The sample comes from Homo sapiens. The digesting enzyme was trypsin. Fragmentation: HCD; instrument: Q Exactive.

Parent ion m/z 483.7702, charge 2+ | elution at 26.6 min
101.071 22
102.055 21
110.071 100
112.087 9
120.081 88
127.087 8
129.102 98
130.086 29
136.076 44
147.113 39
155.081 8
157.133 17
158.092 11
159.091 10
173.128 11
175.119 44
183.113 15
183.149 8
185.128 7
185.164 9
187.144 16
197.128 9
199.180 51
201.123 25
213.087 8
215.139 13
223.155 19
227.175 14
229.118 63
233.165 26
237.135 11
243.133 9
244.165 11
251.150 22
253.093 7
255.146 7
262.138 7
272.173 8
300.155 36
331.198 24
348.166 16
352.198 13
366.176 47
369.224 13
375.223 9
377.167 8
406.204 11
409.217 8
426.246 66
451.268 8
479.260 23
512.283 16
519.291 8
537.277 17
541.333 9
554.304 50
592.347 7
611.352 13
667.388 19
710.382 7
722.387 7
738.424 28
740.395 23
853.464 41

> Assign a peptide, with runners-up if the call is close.
LDALQGPPR (0.99)

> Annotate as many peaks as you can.
101.071,Q immonium
112.087,R-17 immonium
158.092,y(1)-17
175.119,y(1)
201.123,a(2)
229.118,b(2)
255.146,y(2)-17
272.173,y(2)
300.155,b(3)
352.198,y(3)-17
369.224,y(3)
409.217,y(4)-17
426.246,y(4)
537.277,y(5)-17
554.304,y(5)
667.388,y(6)
738.424,y(7)

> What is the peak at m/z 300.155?
Ion: b(3). m/z: 300.155. Corresponds to the first 3 residues (LDA), charge 1+.

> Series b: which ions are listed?
b2 and b3.